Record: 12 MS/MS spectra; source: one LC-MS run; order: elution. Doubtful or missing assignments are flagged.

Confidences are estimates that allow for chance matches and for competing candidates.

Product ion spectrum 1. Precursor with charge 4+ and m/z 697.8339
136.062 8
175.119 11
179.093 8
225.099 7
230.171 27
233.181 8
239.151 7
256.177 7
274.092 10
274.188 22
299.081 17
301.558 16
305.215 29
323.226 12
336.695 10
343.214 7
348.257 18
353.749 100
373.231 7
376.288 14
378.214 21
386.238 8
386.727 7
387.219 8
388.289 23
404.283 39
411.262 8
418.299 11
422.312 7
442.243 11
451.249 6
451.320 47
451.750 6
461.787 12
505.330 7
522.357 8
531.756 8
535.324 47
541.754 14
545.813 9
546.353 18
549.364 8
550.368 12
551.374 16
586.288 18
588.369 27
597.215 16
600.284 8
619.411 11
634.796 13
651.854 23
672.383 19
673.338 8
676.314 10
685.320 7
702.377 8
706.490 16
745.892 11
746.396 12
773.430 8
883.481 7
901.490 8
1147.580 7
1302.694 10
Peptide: [+304.2071]-VMHTQC[+58.0055]HSTPDS[+79.9663]AEDVRK[+304.2071] via the M+1 peak
Chance of being right: 80%
Close rivals: [+304.2071]-VMHTQC[+58.0055]HST[+79.9663]PDSAEDVRK[+304.2071] via the M+1 peak (5%)
Neutral mass: 2787.306 Da (M+1 peak)
Assigned peaks for the leading candidate: 451.32 = y1 +K[+304.2071]; 706.49 = y3 +VR; 353.75 = y3 2+; 411.26 = y4 2+ +D; 404.28 = b1 +[+304.2071]-V; 535.32 = b2 +M; 672.38 = b3 +H; 336.70 = b3 2+; 773.43 = b4 +T; 387.22 = b4 2+; 901.49 = b5 +Q; 451.25 = b5 2+; 531.76 = b6 2+ +C[+58.0055]; 600.28 = b7 2+ +H; 545.81 = y7-H3PO4 2+; 586.29 = y7-NH3 2+; 1302.69 = y9-H3PO4; 651.85 = y9-H3PO4 2+; 702.38 = y10-H3PO4 2+; 745.89 = y11-H3PO4 2+; 378.21 = b4-H2O 2+; 883.48 = b5-H2O; 442.24 = b5-H2O 2+; 634.80 = b8-H2O 2+; 685.32 = b9-H2O 2+; 376.29 = a1; 225.10 = HS internal; 256.18 = VR internal; 299.08 = C[+58.0055]H internal; 305.22 = intact tag; 451.75 = b5 2+ isotope; 746.40 = y11-H3PO4 2+ isotope

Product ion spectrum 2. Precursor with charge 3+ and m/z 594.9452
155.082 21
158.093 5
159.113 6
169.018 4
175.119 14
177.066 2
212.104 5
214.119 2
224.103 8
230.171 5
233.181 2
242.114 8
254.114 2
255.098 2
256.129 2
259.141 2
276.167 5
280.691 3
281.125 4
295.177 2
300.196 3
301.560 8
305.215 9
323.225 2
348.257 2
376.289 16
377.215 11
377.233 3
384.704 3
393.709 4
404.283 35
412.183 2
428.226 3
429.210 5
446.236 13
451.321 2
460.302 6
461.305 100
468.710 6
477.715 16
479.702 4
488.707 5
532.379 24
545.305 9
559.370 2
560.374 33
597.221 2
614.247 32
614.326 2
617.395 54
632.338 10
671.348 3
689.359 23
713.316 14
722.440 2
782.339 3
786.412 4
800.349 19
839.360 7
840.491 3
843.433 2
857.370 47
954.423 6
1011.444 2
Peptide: none found
Neutral mass: 1781.814 Da

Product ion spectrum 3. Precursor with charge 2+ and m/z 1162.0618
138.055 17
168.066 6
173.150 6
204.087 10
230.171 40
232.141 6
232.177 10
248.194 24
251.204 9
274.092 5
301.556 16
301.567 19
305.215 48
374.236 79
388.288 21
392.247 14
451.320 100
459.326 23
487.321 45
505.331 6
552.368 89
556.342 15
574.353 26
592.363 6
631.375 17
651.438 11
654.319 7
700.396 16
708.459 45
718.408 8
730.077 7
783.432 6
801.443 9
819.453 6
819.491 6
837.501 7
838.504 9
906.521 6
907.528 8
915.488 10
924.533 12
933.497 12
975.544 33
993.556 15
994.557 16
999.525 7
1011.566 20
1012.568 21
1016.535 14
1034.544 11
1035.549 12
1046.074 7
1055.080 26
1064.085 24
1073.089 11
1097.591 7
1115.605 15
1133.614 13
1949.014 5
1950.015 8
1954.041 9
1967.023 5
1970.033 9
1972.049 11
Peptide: [+304.2071]-SLSGS[+79.9663]TNTVS[+79.9663]SEGVTK[+304.2071] via the M+1 peak
Chance of being right: 35%
Close rivals: [+304.2071]-SLSGST[+79.9663]NTVS[+79.9663]SEGVTK[+304.2071] via the M+1 peak (10%); [+304.2071]-SLSGS[+79.9663]TNTVSS[+79.9663]EGVTK[+304.2071] via the M+1 peak (10%); [+304.2071]-SLS[+79.9663]GSTNTVS[+79.9663]SEGVTK[+304.2071] via the M+1 peak (10%)
Neutral mass: 2322.109 Da (M+1 peak)
Assigned peaks for the leading candidate: 451.32 = y1 +K[+304.2071]; 552.37 = y2 +T; 651.44 = y3 +V; 708.46 = y4 +G; 837.50 = y5 +E; 924.53 = y6 +S; 392.25 = b1 +[+304.2071]-S; 505.33 = b2 +L; 592.36 = b3 +S; 819.49 = y5-H2O; 906.52 = y6-H2O; 993.56 = y7-H3PO4; 487.32 = b2-H2O; 574.35 = b3-H2O; 631.38 = b4-H2O; 718.41 = b5-H3PO4; 819.45 = b6-H3PO4; 933.50 = b7-H3PO4; 1034.54 = b8-H3PO4; 1133.61 = b9-H3PO4; 305.22 = intact tag; 838.50 = y5 isotope; 907.53 = y6-H2O isotope; 994.56 = y7-H3PO4 isotope; 1035.55 = b8-H3PO4 isotope

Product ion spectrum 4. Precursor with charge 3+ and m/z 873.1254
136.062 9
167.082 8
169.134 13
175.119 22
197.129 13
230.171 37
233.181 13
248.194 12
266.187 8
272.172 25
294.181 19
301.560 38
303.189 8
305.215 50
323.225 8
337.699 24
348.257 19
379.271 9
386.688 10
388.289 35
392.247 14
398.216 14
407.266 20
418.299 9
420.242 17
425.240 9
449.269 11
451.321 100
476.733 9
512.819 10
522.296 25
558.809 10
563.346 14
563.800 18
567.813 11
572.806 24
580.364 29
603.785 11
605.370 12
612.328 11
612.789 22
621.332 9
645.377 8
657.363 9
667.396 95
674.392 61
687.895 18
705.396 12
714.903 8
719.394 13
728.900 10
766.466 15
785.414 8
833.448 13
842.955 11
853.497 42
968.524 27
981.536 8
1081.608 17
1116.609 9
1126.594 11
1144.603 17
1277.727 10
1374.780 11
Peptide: [+304.2071]-SGRS[+79.9663]PTGNTPPVIDSVSEK[+304.2071] via the M+1 peak
Chance of being right: 85%
Calculated mass: 2615.3453 Da
Backbone bonds with an ion: 13 of 18
Neutral mass: 2616.354 Da (M+1 peak)
Assigned peaks: 451.32 = y1 +K[+304.2071]; 580.36 = y2 +E; 667.40 = y3 +S; 766.47 = y4 +V; 853.50 = y5 +S; 968.52 = y6 +D; 1081.61 = y7 +I; 1277.73 = y9 +PV; 1374.78 = y10 +P; 687.90 = y10 2+; 392.25 = b1 +[+304.2071]-S; 449.27 = b2 +G; 605.37 = b3 +R; 303.19 = b3 2+; 386.69 = b4 2+ +S[+79.9663]; 294.18 = b3-H2O 2+; 674.39 = b4-H3PO4; 337.70 = b4-H3PO4 2+; 476.73 = b6-H2O 2+; 1144.60 = b9-H3PO4; 572.81 = b9-H3PO4 2+; 612.79 = b9-H2O 2+; 621.33 = b10-H3PO4 2+; 719.39 = b12-H3PO4 2+; 833.45 = b14-H3PO4 2+; 169.13 = PV-CO internal; 197.13 = PV internal; 407.27 = PPVI internal; 425.24 = PVID internal; 522.30 = PPVID internal; 305.22 = intact tag

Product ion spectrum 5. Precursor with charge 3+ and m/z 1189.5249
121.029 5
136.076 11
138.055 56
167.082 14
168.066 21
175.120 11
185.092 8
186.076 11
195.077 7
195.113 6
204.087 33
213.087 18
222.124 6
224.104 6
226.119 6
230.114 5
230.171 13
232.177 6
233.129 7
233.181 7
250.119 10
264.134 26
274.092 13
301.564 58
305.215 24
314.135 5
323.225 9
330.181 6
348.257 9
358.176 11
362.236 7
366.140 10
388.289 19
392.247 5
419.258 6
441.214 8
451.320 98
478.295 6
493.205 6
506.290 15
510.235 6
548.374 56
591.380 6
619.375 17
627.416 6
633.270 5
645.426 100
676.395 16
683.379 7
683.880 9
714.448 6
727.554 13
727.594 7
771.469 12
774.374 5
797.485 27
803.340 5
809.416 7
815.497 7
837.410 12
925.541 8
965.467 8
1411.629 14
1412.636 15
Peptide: [+304.2071]-GGSLGC[+58.0055]QTETDPDTQS[+79.9663]PPYM[+15.9949]GATS[+79.9663]PPK[+304.2071] via the M+2 peak
Chance of being right: 40%
Close rivals: [+304.2071]-GGSLGC[+58.0055]QTETDPDTQSPPY[+79.9663]M[+15.9949]GATS[+79.9663]PPK[+304.2071] via the M+2 peak (35%); [+304.2071]-GGSLGC[+58.0055]QTETDPDT[+79.9663]QSPPYM[+15.9949]GATS[+79.9663]PPK[+304.2071] via the M+2 peak (5%)
Neutral mass: 3565.553 Da (M+2 peak)
Assigned peaks for the leading candidate: 451.32 = y1 +K[+304.2071]; 548.37 = y2 +P; 645.43 = y3 +P; 362.24 = b1 +[+304.2071]-G; 419.26 = b2 +G; 506.29 = b3 +S; 619.38 = b4 +L; 676.40 = b5 +G; 837.41 = b6 +C[+58.0055]; 965.47 = b7 +Q; 1411.63 = b11; 627.42 = y3-H2O; 714.45 = y4-H3PO4; 815.50 = y5-H3PO4; 478.30 = a3; 591.38 = a4; 809.42 = a6; 230.11 = GAT internal; 314.14 = TDP internal; 358.18 = PPY internal; 633.27 = PPYM[+15.9949]GA internal; 136.08 = immonium Y; 305.22 = intact tag; 1412.64 = b11 isotope

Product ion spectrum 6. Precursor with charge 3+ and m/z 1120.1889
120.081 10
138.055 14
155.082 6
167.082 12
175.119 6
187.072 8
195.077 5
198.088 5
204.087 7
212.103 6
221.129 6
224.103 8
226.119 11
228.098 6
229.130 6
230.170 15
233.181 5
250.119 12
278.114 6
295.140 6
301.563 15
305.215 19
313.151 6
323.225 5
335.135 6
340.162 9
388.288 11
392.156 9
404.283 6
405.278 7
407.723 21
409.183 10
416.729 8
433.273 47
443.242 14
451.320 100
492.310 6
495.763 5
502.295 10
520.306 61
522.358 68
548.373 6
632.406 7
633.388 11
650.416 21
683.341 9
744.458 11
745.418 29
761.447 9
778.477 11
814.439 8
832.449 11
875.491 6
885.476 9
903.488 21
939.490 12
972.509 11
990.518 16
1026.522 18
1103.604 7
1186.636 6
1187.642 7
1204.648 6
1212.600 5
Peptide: [+304.2071]-QSPQSASLTFGEGTES[+79.9663]PGGQ[+0.9840]SC[+58.0055]QQAK[+304.2071] via the M+1 peak
Chance of being right: 40%
Close rivals: [+304.2071]-QSPQSASLTFGEGTES[+79.9663]PGGQSC[+58.0055]QQAK[+304.2071] via the M+2 peak (40%); [+304.2071]-QSPQSASLTFGEGT[+79.9663]ESPGGQSC[+58.0055]QQAK[+304.2071] via the M+2 peak (5%)
Neutral mass: 3357.545 Da (M+1 peak)
Assigned peaks for the leading candidate: 451.32 = y1 +K[+304.2071]; 522.36 = y2 +A; 650.42 = y3 +Q; 778.48 = y4 +Q; 939.49 = y5 +C[+58.0055]; 1026.52 = y6 +S; 433.27 = b1 +[+304.2071]-Q; 520.31 = b2 +S; 745.42 = b4 +PQ; 832.45 = b5 +S; 903.49 = b6 +A; 990.52 = b7 +S; 1103.60 = b8 +L; 1204.65 = b9 +T; 632.41 = y3-H2O; 633.39 = y3-NH3; 761.45 = y4-NH3; 502.30 = b2-H2O; 814.44 = b5-H2O; 885.48 = b6-H2O; 972.51 = b7-H2O; 1186.64 = b9-H2O; 405.28 = a1; 492.31 = a2; 875.49 = a6; 155.08 = PG internal; 187.07 = GE internal; 212.10 = PGG internal; 226.12 = PQ internal; 295.14 = SPQ-H2O internal; 313.15 = SPQ internal; 120.08 = immonium F; 305.22 = intact tag; 1187.64 = b9-H2O isotope

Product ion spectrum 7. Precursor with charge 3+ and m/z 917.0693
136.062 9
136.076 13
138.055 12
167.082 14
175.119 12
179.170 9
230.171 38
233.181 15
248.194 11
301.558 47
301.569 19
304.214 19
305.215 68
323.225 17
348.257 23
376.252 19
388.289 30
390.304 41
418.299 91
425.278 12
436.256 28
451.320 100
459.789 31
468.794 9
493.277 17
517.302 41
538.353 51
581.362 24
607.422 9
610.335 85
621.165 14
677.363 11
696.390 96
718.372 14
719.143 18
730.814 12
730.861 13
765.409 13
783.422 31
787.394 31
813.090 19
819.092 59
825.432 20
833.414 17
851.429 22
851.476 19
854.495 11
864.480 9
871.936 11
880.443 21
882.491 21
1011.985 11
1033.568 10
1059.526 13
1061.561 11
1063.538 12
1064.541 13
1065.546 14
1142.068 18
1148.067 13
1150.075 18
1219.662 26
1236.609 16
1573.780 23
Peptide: [+304.2071]-LYDSVS[+79.9663]S[+79.9663]TDGEDS[+79.9663]LERK[+304.2071]
Chance of being right: 90%
Calculated mass: 2748.1831 Da
Backbone bonds with an ion: 8 of 16
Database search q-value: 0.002
Neutral mass: 2748.186 Da
Assigned peaks: 451.32 = y1 +K[+304.2071]; 607.42 = y2 +R; 304.21 = y2 2+; 425.28 = y4 2+ +LE; 418.30 = b1 +[+304.2071]-L; 581.36 = b2 +Y; 696.39 = b3 +D; 783.42 = b4 +S; 882.49 = b5 +V; 459.79 = y5-H3PO4 2+; 517.30 = y6-H3PO4 2+; 1219.66 = y8-H3PO4; 610.34 = y8-H3PO4 2+; 718.37 = y10-H3PO4 2+; 765.41 = b4-H2O; 864.48 = b5-H2O; 390.30 = a1; 854.50 = a5; 136.08 = immonium Y; 305.22 = intact tag

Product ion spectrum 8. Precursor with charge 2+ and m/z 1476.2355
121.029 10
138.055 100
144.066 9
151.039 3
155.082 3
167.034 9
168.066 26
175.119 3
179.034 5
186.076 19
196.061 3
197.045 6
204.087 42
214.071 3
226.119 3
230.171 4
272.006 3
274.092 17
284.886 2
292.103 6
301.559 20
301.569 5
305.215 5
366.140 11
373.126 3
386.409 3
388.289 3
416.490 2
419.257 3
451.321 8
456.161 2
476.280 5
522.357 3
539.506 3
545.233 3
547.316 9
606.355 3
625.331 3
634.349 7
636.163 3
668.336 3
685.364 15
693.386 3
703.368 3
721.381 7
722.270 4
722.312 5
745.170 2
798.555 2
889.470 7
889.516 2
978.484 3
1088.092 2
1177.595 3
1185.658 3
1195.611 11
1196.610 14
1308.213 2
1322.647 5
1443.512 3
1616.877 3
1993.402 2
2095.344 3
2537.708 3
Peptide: [+304.2071]-GGGASSPAPVVFTVGS[+79.9663]PPSGATPPQSTR via the M+1 peak
Chance of being right: 60%
Close rivals: [+304.2071]-GGGASSPAPVVFT[+79.9663]VGSPPSGATPPQSTR via the M+1 peak (25%)
Neutral mass: 2950.456 Da (M+1 peak)
Assigned peaks for the leading candidate: 175.12 = y1 +R; 685.36 = y6; 1195.61 = y12; 419.26 = b2 +[+304.2071]-GG; 476.28 = b3 +G; 547.32 = b4 +A; 634.35 = b5 +S; 721.38 = b6 +S; 889.47 = b8 +PA; 668.34 = y6-NH3; 1177.60 = y12-H2O; 703.37 = b6-H2O; 606.36 = a5; 693.39 = a6; 305.22 = intact tag; 1196.61 = y12 isotope

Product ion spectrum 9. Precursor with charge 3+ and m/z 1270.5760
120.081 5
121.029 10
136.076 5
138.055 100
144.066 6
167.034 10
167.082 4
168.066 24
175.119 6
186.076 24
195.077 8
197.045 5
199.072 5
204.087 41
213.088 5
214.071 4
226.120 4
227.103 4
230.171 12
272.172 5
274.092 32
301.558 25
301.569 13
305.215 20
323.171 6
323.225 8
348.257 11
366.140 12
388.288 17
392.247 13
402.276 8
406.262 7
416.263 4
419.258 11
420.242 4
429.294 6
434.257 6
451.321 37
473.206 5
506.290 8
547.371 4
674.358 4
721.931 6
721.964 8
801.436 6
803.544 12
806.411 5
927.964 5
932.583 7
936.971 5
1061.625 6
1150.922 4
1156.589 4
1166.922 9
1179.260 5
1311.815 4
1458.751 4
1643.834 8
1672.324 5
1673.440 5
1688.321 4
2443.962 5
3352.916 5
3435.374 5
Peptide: [+304.2071]-NSWGGFSEK[+304.2071]SS[+79.9663]DWS[+79.9663]S[+79.9663]EEEEPVRK[+304.2071]
Chance of being right: 40%
Close rivals: [+304.2071]-NSWGGFSEK[+304.2071]S[+79.9663]SDWS[+79.9663]S[+79.9663]EEEEPVRK[+304.2071] (25%); [+304.2071]-NSWGGFS[+79.9663]EK[+304.2071]SSDWS[+79.9663]S[+79.9663]EEEEPVRK[+304.2071] (5%)
Neutral mass: 3808.706 Da
Assigned peaks for the leading candidate: 451.32 = y1 +K[+304.2071]; 803.54 = y4 +PVR; 402.28 = y4 2+; 932.58 = y5 +E; 1061.63 = y6 +E; 419.26 = b1 +[+304.2071]-N; 506.29 = b2 +S; 806.41 = b5 +WGG; 801.44 = b9 2+; 674.36 = b3-H2O; 936.97 = b12-H3PO4 2+; 120.08 = immonium F; 305.22 = intact tag

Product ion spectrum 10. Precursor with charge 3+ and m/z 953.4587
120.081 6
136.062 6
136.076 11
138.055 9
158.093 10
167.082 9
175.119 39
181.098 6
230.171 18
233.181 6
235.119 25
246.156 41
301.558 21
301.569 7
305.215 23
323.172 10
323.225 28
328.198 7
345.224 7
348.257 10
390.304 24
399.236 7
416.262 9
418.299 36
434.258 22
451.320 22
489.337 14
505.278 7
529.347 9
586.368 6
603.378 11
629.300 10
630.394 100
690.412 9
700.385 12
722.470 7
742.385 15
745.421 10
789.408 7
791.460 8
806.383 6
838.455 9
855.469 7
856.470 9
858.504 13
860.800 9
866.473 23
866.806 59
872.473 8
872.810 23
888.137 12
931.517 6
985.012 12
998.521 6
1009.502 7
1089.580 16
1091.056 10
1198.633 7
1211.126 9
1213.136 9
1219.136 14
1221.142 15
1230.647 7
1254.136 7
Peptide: [+304.2071]-LANSTAS[+79.9663]VS[+79.9663]RGSM[+15.9949]QELDTLAGLR via the M+1 peak
Chance of being right: 40%
Close rivals: [+304.2071]-LANSTAS[+79.9663]VSRGS[+79.9663]M[+15.9949]QELDTLAGLR via the M+1 peak (35%); [+304.2071]-LANSTASVS[+79.9663]RGS[+79.9663]M[+15.9949]QELDTLAGLR via the M+1 peak (15%)
Neutral mass: 2857.354 Da (M+1 peak)
Assigned peaks for the leading candidate: 175.12 = y1 +R; 345.22 = y3 +GL; 416.26 = y4 +A; 529.35 = y5 +L; 630.39 = y6 +T; 745.42 = y7 +D; 858.50 = y8 +L; 418.30 = b1 +[+304.2071]-L; 489.34 = b2 +A; 603.38 = b3 +N; 690.41 = b4 +S; 791.46 = b5 +T; 158.09 = y1-NH3; 328.20 = y3-NH3; 399.24 = y4-NH3; 931.52 = b7-H3PO4; 390.30 = a1; 305.22 = intact tag

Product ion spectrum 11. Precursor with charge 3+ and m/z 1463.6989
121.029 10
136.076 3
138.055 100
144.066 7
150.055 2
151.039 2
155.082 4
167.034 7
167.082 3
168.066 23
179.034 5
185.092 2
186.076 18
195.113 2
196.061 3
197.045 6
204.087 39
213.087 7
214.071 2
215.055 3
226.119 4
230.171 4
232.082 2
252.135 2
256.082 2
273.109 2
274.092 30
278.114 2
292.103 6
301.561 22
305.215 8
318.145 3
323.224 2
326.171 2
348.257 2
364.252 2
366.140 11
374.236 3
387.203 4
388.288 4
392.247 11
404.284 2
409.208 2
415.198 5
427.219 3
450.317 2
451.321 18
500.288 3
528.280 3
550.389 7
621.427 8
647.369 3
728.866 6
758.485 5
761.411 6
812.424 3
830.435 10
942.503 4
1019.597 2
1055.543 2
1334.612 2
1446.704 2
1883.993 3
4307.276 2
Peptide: [+304.2071]-SPSANS[+79.9663]PQSSAVS[+79.9663]PTPDITSEPPGYIYSSNFHAVK[+304.2071] via the M+1 peak
Chance of being right: 35%
Close rivals: [+304.2071]-SPSANS[+79.9663]PQSSAVSPT[+79.9663]PDITSEPPGYIYSSNFHAVK[+304.2071] via the M+1 peak (20%); [+304.2071]-SPSANS[+79.9663]PQSS[+79.9663]AVSPTPDITSEPPGYIYSSNFHAVK[+304.2071] via the M+1 peak (10%); [+304.2071]-SPSANS[+79.9663]PQS[+79.9663]SAVSPTPDITSEPPGYIYSSNFHAVK[+304.2071] via the M+1 peak (5%)
Neutral mass: 4388.075 Da (M+1 peak)
Assigned peaks for the leading candidate: 451.32 = y1 +K[+304.2071]; 550.39 = y2 +V; 621.43 = y3 +A; 758.49 = y4 +H; 1019.60 = y6 +NF; 1883.99 = y14; 942.50 = y14 2+; 392.25 = b1 +[+304.2071]-S; 647.37 = b4 +PSA; 761.41 = b5 +N; 830.44 = b6-H3PO4; 1055.54 = b8-H3PO4; 364.25 = a1; 136.08 = immonium Y; 305.22 = intact tag

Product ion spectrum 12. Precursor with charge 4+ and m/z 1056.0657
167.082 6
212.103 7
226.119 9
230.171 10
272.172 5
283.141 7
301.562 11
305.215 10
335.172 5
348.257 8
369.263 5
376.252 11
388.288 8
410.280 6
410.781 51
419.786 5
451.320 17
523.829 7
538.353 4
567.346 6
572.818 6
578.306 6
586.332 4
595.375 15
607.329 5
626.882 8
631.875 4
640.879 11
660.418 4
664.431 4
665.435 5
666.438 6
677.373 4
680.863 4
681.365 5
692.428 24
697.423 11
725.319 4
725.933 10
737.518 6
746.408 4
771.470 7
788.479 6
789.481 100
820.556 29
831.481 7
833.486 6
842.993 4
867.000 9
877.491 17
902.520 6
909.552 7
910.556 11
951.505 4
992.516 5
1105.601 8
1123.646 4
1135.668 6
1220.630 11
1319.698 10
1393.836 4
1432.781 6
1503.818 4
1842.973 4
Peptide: [+304.2071]-K[+304.2071]T[+79.9663]PESFLGPNAALVDLDSLVSRPGPT[+79.9663]PPGSK[+304.2071] via the M+1 peak
Chance of being right: 85%
Close rivals: [+304.2071]-K[+304.2071]T[+79.9663]PESFLGPNAALVDLDSLVS[+79.9663]RPGPTPPGSK[+304.2071] via the M+1 peak (5%); [+304.2071]-K[+304.2071]T[+79.9663]PESFLGPNAALVDLDS[+79.9663]LVSRPGPTPPGSK[+304.2071] via the M+1 peak (5%)
Calculated mass: 4219.2153 Da
Backbone bonds with an ion: 9 of 30
Neutral mass: 4220.234 Da (M+1 peak)
Assigned peaks for the leading candidate: 451.32 = y1 +K[+304.2071]; 538.35 = y2 +S; 595.38 = y3 +G; 692.43 = y4 +P; 789.48 = y5 +P; 737.52 = b1 +[+304.2071]-K[+304.2071]; 369.26 = b1 2+; 572.82 = b4 2+ +T[+79.9663]PE; 746.41 = b7 2+ +SFL; 951.51 = b12 2+; 771.47 = y5-H2O; 1123.65 = y9-H3PO4; 833.49 = y14-H3PO4 2+; 820.56 = b2-H3PO4; 410.78 = b2-H3PO4 2+; 523.83 = b4-H3PO4 2+; 567.35 = b5-H3PO4 2+; 607.33 = b5-H2O 2+; 640.88 = b6-H3PO4 2+; 680.86 = b6-H2O 2+; 1393.84 = b7-H3PO4; 697.42 = b7-H3PO4 2+; 725.93 = b8-H3PO4 2+; 831.48 = b10-H3PO4 2+; 867.00 = b11-H3PO4 2+; 902.52 = b12-H3PO4 2+; 1220.63 = b17-NH3 2+; 212.10 = PN internal; 283.14 = PNA internal; 305.22 = intact tag; 681.37 = b6-H2O 2+ isotope

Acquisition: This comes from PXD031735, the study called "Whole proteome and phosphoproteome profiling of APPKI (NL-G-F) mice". The sample was obtained from Mus musculus. Brain proteome and phosphoproteome of APP knock-in (NL-G-F) mice were profiled with TMT labelling and compared with wild type controls to understand molecular changes in amyloid pathology. The proteins had been digested by trypsin. Fragmentation by HCD; spectra measured on Q Exactive HF.